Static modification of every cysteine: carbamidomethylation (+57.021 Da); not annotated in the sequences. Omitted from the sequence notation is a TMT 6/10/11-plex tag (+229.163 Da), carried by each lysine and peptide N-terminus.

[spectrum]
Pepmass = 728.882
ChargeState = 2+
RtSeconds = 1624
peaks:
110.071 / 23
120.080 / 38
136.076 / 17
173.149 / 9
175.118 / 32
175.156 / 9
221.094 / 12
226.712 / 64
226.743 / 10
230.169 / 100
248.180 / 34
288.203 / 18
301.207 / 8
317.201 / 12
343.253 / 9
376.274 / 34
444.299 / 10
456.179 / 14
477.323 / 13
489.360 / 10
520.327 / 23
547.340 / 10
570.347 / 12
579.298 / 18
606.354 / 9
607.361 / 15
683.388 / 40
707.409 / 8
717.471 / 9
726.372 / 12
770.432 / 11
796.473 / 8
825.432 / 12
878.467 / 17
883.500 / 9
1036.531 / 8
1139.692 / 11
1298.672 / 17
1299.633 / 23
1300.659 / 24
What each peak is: 175.118 y1+ +R, 288.203 y2+ +I, 878.467 y7+, 301.207 b1+ +A, 579.298 b3+ +YD, 726.372 b4+ +F, 825.432 b5+ +V, 120.080 F immonium, 136.076 Y immonium, 230.169 intact tag
Suggested sequence: AYDFVSQEIR
Assignment confidence: high
Theoretical neutral mass: 1455.7561 Da
Share of listed intensity explained: 35%
Bond coverage: 6 of 9
Protein's organism: Arabidopsis thaliana
Order taken from the database: Y2-D3, S6-E8

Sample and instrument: Material from Arabidopsis thaliana was analysed. Conditions of this sample: material: whole seedlings. The peptides come from proteins digested with trypsin. Fragment spectra were generated by HCD and measured on Q Exactive.